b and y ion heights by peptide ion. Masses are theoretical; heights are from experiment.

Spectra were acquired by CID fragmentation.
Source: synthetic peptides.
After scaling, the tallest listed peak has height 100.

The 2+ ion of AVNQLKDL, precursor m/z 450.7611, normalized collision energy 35
132.102(6) "y1+"
171.113(25) "b2+"
247.129(53) "y2+"
285.156(9) "b3+"
327.700(3) "b6++"
365.708(49) "y6++"
375.224(30) "y3+"
385.214(26) "b7++"
413.214(14) "b4+"
415.243(7) "y7++"
488.308(26) "y4+"
526.298(49) "b5+"
616.366(15) "y5+"
654.393(43) "b6+"
730.409(100) "y6+"
769.420(51) "b7+"
829.478(1) "y7+"

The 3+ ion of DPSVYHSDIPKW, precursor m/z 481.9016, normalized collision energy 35
167.100(2) "y2++"
205.097(3) "y1+"
213.087(17) "b2+"
300.119(6) "b3+"
333.192(2) "y2+"
350.158(5) "b6++"
373.198(3) "y6++"
393.674(5) "b7++"
399.187(5) "b4+"
430.245(20) "y3+"
441.727(8) "y7++"
451.188(8) "b8++"
507.730(4) "b9++"
523.259(61) "y8++"
543.329(4) "y4+"
556.256(3) "b10++"
562.251(3) "b5+"
572.793(27) "y9++"
616.309(100) "y10++"
620.304(6) "b11++"
658.356(5) "y5+"
664.835(19) "y11++"
699.310(1) "b6+"
745.388(6) "y6+"
1014.453(4) "b9+"

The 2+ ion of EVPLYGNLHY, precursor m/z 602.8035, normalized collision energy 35
229.118(2) "b2+"
319.140(2) "y2+"
488.748(100) "y8++"
546.267(1) "y4+"
766.352(6) "y6+"
976.489(11) "y8+"

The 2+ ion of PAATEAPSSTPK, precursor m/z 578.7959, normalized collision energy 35
169.097(10) "b2+"
240.134(26) "b3+"
244.166(12) "y2+"
341.182(16) "b4+"
345.213(4) "y3+"
408.709(2) "y8++"
432.245(2) "y4+"
459.232(2) "y9++"
470.225(30) "b5+"
519.277(3) "y5+"
530.269(1) "y11++"
541.262(28) "b6+"
616.330(97) "y6+"
638.314(2) "b7+"
687.367(90) "y7+"
725.346(3) "b8+"
812.378(2) "b9+"
816.410(66) "y8+"
913.426(9) "b10+"
917.457(64) "y9+"
988.495(100) "y10+"
1010.479(1) "b11+"
1059.532(21) "y11+"

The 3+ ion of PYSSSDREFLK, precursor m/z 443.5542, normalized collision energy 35
130.602(2) "y2++"
147.113(5) "y1+"
260.197(2) "y2+"
261.123(9) "b2+"
346.708(12) "y5++"
348.155(3) "b3+"
397.177(2) "b7++"
407.265(5) "y3+"
435.187(9) "b4+"
461.699(3) "b8++"
491.254(8) "y8++"
522.219(2) "b5+"
535.233(85) "b9++"
591.775(5) "b10++"
616.301(100) "y10++"
637.246(2) "b6+"
692.409(2) "y5+"
922.390(6) "b8+"
1069.458(2) "b9+"